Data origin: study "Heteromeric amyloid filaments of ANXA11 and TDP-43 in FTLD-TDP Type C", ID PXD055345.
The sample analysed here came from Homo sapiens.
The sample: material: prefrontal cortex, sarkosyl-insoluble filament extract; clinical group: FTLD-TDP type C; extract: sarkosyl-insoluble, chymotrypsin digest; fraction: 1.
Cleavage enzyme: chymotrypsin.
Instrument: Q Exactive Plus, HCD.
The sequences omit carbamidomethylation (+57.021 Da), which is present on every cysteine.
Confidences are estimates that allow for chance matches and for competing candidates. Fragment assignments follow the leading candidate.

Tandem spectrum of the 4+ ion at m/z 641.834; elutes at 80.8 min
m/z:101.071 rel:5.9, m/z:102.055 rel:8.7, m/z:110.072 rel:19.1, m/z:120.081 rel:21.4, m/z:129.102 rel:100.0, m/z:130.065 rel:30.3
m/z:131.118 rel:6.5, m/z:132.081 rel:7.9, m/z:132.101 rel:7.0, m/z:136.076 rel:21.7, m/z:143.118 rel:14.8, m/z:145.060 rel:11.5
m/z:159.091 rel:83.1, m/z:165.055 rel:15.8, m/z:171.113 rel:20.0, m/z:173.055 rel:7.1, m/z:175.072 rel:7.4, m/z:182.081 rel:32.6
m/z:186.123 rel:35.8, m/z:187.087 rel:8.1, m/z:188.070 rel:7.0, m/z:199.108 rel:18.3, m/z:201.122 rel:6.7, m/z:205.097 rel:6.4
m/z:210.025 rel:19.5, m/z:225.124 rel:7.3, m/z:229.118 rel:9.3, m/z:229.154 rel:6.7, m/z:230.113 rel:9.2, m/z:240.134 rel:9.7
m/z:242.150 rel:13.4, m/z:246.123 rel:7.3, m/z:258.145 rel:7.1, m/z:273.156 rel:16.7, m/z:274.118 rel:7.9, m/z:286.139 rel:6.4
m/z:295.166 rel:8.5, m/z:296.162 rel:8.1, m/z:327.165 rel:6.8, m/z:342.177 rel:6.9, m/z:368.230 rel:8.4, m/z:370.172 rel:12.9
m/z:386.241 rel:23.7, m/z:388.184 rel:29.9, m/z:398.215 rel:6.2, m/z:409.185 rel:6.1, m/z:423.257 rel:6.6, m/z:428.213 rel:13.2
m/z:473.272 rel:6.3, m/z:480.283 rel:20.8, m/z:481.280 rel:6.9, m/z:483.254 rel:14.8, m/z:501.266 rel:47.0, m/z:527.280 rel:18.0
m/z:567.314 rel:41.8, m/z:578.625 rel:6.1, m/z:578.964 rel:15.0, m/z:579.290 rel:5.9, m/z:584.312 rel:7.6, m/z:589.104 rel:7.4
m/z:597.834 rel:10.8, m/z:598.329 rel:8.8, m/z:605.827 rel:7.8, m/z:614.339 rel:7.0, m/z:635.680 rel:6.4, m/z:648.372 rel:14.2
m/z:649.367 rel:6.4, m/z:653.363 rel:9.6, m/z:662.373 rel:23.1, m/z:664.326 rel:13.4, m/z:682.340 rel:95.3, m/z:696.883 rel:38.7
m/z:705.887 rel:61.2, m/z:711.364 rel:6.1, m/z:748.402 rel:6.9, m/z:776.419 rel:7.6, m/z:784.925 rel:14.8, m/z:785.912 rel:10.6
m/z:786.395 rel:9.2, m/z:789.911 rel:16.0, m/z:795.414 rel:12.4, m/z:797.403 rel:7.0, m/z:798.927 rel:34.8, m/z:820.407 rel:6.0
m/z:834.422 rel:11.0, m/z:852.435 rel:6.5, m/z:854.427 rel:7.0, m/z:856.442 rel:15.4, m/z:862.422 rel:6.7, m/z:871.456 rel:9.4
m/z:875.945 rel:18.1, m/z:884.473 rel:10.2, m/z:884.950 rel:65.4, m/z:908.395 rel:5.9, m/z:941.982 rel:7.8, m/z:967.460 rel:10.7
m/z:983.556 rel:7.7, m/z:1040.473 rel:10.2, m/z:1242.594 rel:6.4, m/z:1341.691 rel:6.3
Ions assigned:
mz,ion
182.081,y1 +Y
295.166,y2 +L
423.257,y3 +K
480.283,y4 +G
567.314,y5 +S
682.340,y6 +D
795.414,y7 +L
398.215,y7^2
852.435,y8 +G
967.460,y9 +D
199.108,b2 +TP
428.213,b4 +TQ
527.280,b5 +V
605.827,b11^2
662.373,b12^2 +I
705.887,b13^2 +S
798.927,b14^2 +W
856.442,b15^2 +D
884.950,b16^2 +G
664.326,y6-H2O
834.422,y8-H2O
653.363,b12-H2O^2
696.883,b13-H2O^2
789.911,b14-H2O^2
875.945,b16-H2O^2
171.113,a2
145.060,internal SG
173.055,internal DG
186.123,internal GK
201.122,internal SI
229.118,internal LD
230.113,internal TQ
246.123,internal SW-CO
273.156,internal SGK
274.118,internal SW
286.139,internal PTS
327.165,internal PTQ
386.241,internal SGKL
388.184,internal DSGK
101.071,imm(Q)
136.076,imm(Y)
159.091,imm(W)
Candidate: TPTQVKNRPTSISWDGLDSGKLY isolated at M+1, 99%
Modifications: none
Formula: C113H179N31O37
Share of listed intensity explained: 57%
Cleavages seen: 15 of 22
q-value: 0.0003
Organism: Homo sapiens
Measured neutral mass: 2563.307 Da (M+1 peak)